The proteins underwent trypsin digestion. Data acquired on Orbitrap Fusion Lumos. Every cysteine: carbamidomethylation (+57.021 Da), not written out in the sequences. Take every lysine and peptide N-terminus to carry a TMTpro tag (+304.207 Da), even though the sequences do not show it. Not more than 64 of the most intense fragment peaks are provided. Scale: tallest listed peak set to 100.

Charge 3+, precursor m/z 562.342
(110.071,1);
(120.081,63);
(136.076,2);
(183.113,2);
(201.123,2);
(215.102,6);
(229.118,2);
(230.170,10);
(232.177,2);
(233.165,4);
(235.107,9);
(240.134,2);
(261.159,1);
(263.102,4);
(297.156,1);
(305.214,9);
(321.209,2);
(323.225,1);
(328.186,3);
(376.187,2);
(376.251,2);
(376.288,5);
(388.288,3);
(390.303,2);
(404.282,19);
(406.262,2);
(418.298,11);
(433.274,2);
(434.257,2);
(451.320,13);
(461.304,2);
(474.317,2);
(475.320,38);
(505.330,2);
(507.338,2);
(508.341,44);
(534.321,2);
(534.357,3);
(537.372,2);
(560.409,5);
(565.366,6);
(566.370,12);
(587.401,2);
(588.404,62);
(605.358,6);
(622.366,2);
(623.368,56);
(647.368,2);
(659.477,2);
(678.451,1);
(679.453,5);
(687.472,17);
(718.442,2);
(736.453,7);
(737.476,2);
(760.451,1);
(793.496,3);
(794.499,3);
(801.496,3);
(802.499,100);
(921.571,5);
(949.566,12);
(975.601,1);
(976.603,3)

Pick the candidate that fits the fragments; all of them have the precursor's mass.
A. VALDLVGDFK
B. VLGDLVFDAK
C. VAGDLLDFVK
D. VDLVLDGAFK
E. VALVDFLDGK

E, peptide VALVDFLDGK.

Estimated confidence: very high
Labelled peaks:
120.081,imm(F)
201.123,int(LD-CO)
215.102,int(VD)
229.118,int(LD)
233.165,int(FL-CO)
235.107,int(DF-CO)
261.159,int(FL)
263.102,int(DF)
305.214,cleaved tag
328.186,int(LVD)
376.187,int(DFL)
376.288,a1
404.282,b1
451.320,y1
475.320,b2
508.341,y2
560.409,a3
588.404,b3
605.358,y3-H2O
623.368,y3
659.477,a4
687.472,b4
718.442,y4-H2O
736.453,y4
802.499,b5
921.571,a6
949.566,b6